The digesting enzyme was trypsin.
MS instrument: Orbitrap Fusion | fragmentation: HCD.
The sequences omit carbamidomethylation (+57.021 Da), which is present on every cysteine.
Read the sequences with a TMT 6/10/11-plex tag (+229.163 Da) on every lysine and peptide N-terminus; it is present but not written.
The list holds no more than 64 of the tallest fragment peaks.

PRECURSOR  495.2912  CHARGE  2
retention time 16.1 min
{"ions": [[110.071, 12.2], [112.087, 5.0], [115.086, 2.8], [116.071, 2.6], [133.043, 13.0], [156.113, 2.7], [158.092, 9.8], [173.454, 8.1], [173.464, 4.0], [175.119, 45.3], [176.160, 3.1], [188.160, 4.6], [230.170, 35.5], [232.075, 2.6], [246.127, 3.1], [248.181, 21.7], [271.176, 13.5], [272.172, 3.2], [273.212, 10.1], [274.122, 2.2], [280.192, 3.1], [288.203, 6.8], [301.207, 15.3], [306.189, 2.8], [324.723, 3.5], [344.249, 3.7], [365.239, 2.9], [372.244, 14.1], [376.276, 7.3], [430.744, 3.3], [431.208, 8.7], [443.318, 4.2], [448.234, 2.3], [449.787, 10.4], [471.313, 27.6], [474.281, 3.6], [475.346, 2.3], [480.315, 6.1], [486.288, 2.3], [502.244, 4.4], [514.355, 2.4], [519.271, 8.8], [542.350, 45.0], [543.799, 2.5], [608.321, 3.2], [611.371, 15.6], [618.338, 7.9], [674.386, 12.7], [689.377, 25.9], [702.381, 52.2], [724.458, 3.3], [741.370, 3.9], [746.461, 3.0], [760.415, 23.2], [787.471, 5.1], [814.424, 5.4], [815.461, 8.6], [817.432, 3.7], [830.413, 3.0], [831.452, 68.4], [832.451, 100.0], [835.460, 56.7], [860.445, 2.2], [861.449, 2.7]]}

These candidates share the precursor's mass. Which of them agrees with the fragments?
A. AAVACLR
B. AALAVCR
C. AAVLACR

AAVACLR (A). Matched b and y ions per candidate: 12 for A, 6 for B and 8 for C.

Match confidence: 0.99
Assignments: immonium R-NH3 112.087; immonium C(cam) 133.043; y1-NH3 158.092; y1 175.119; tag ion 230.170; y2-NH3 271.176; a1 273.212; y2 288.203; b1 301.207; a2 344.249; b2 372.244; y3-NH3 431.208; a3 443.318; y3 448.234; b3 471.313; parent-H2O++ 486.288; y4-NH3 502.244; a4 514.355; y4 519.271; b4 542.350; y5 618.338; a5 674.386; y6 689.377; b5 702.381; a6 787.471; b6 815.461